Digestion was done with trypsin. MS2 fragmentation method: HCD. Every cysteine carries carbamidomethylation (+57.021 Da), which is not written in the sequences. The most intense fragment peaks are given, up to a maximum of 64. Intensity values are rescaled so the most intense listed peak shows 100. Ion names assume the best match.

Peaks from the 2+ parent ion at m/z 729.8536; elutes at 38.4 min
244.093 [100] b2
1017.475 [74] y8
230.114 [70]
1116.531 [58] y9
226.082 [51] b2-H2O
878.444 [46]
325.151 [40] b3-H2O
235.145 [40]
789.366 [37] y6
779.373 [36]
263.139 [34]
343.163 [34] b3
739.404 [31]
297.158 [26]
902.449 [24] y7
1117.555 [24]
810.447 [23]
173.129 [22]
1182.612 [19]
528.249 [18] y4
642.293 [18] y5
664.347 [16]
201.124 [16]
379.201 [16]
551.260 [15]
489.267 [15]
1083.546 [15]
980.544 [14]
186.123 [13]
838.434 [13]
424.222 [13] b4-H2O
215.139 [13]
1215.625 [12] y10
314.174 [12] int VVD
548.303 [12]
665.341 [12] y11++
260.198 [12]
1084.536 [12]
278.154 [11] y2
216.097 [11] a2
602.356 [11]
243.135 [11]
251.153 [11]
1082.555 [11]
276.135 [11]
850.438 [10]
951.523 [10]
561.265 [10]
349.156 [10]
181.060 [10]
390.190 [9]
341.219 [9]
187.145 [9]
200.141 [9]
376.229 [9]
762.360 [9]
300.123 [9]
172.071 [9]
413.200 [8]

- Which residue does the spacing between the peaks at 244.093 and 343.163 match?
  The interval measures 99.070 and matches valine (V), residue mass 99.068.

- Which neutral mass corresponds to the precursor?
  Multiplying (m/z − 1.00728) by 2 gives a neutral mass of 1457.693 Da.

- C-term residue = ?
  K, that is, lysine.

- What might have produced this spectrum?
  1) ENVVDIFNSYMK 99%